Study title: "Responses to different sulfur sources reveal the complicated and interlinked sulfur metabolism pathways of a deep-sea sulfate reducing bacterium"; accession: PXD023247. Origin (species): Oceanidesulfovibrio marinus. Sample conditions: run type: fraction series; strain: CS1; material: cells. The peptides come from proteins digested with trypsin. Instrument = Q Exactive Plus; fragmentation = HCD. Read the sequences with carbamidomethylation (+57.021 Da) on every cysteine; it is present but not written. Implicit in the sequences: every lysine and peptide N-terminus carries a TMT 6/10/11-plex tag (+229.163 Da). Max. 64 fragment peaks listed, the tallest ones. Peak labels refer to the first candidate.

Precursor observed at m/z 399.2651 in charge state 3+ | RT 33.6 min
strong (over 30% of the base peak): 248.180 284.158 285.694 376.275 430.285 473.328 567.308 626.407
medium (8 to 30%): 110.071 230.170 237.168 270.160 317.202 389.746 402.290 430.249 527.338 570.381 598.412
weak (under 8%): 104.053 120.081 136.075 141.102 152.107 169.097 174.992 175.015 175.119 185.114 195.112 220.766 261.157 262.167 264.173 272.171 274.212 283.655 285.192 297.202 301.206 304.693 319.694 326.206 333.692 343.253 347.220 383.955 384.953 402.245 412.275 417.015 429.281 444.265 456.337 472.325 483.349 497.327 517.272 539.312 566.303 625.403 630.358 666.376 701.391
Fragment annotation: y1 (376.28), y2 (473.33), y2^2+ (237.17), y3 (570.38), y3^2+ (285.69), b1 (317.20), b2 (430.29), b3 (527.34), b4 (626.41), b2-H2O (412.28), a2 (402.29), a4 (598.41), int(PP) (195.11), whole tag (230.17)
Candidate: SLPVPPK [0.99]
Mods: only the fixed ones
Formula: C51[13C]8H100N10[15N]2O13
Error: -0.6 ppm
Matched intensity: 52%
Bonds covered: 6 of 6